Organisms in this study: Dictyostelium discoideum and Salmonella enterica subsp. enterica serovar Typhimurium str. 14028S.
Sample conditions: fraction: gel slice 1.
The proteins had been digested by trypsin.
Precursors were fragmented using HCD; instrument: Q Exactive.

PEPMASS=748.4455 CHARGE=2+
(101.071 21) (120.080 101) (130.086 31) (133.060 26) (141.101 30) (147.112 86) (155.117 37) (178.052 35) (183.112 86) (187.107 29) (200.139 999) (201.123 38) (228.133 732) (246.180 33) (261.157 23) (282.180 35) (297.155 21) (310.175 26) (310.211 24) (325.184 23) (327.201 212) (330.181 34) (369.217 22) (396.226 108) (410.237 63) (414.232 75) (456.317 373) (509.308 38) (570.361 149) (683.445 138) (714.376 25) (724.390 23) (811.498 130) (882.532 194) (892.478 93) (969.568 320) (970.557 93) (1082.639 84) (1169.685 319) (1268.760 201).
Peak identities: 200.139 is a2 | 228.133 is b2 | 456.317 is y4 | 969.568 is y9 | 1169.685 is y11 | 327.201 is b3 | 1268.760 is y12 | 882.532 is y8 | 570.361 is y5 | 683.445 is y6 | 811.498 is y7 | 396.226 is b4-H2O | 147.112 is y1 | 183.112 is internal-SL-H2O | 1082.639 is y10 | 414.232 is b4 | 201.123 is internal-SL | 509.308 is b5-H2O | 246.180 is y2 | 130.086 is y1-NH3 | 187.107 is internal-VS | 310.175 is b3-NH3 | 310.211 is internal-PLV | 325.184 is internal-LNP | 101.071 is imm. Q
Candidates:
  NIVSLSAQLNPLVK (prob. 99%)
PTMs: none; Chemical formula: C67H118N18O20; Theoretical neutral mass: 1494.8770 Da; Precursor mass error: -0.4 ppm; Bonds covered: 11 of 13; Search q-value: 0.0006; Protein match: Uncharacterized protein (DDB_G0273247, Q557C7); Species: Dictyostelium discoideum; Measured neutral mass: 1494.876 Da; Order not fixed by the main ion series: N1-I2, P11-L12